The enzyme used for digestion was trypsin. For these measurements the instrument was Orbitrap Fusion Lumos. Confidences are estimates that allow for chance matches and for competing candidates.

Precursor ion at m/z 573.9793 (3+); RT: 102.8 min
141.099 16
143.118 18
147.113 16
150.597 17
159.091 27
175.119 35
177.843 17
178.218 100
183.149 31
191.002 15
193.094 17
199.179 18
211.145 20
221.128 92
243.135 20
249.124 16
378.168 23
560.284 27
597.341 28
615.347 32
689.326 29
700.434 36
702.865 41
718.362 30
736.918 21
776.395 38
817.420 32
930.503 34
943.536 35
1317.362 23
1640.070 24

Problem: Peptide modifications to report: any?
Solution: No modification to report.

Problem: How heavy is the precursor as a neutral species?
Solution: 1718.916 Da, i.e. (m/z − 1.00728) × 3.

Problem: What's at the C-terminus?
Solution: R = arginine.

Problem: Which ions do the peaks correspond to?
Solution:
y1 175.119
a2 221.128
b2 249.124
b3 378.168
y5 560.284
y11++ 615.347
y6 689.326
y7 817.420
y8 930.503

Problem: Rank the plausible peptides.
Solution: TFELISVIKEEAANR, probability 99%

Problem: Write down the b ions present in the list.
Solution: b2 and b3.

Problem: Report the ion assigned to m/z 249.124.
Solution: Identity of m/z 249.124: b2 - the first 2 residues (TF), charge 1+.

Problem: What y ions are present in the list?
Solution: y1, y5, y6, y7, y8 and y11.